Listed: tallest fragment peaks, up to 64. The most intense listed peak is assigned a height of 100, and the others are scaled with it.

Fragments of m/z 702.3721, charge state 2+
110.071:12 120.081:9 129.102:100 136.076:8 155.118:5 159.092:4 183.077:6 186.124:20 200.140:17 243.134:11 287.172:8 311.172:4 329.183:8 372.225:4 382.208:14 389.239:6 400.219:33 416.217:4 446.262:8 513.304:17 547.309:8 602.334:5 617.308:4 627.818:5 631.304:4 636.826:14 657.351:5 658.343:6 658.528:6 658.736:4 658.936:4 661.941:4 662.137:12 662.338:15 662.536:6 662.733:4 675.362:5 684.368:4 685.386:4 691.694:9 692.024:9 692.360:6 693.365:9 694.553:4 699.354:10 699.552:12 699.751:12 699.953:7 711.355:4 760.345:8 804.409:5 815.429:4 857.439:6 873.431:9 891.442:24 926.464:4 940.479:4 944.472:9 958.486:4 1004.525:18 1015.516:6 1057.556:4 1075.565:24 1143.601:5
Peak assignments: 389.24 = y3 +KEL | 446.26 = y4 +G | 547.31 = y5 +T | 675.36 = y6 +Q | 804.41 = y7 +E | 891.44 = y8 +S | 1004.53 = y9 +I | 1075.57 = y10 +A | 602.33 = y11++ +K | 329.18 = b3 +(+42.01)-SAK | 400.22 = b4 +A | 513.30 = b5 +I | 857.44 = b8 +SEQ | 958.49 = b9 +T | 1015.52 = b10 +G | 1143.60 = b11 +K | 636.83 = b12++ +E | 243.13 = y2-H2O | 657.35 = y6-H2O | 658.34 = y6-NH3 | 873.43 = y8-H2O | 1057.56 = y10-H2O | 183.08 = b2-H2O | 311.17 = b3-H2O | 382.21 = b4-H2O | 940.48 = b9-H2O | 627.82 = b12-H2O++ | 372.23 = a4 | 693.37 = prec-H2O++ | 186.12 = int(GK) | 200.14 = int(AK) | 287.17 = int(TGK) | 416.22 = int(TGKE)
Hits:
  (+42.01)-SAKAISEQTGKEL, near certain
Modifications: acetylation on the N-terminus
Share of listed intensity explained: 51%
Bonds covered: 11 of 12
Organism: Homo sapiens
Precursor neutral mass: 1402.730 Da
Residues the ladder does not order: S1-A2

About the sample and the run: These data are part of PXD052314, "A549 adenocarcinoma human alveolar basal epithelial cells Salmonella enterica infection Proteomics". Organisms in this study: Escherichia coli and Homo sapiens. Conditions of this sample: strain: A549; material: cells. The workflow contained no protease digestion step. Instrument used: Orbitrap Exploris 480. Fragmentation used: HCD.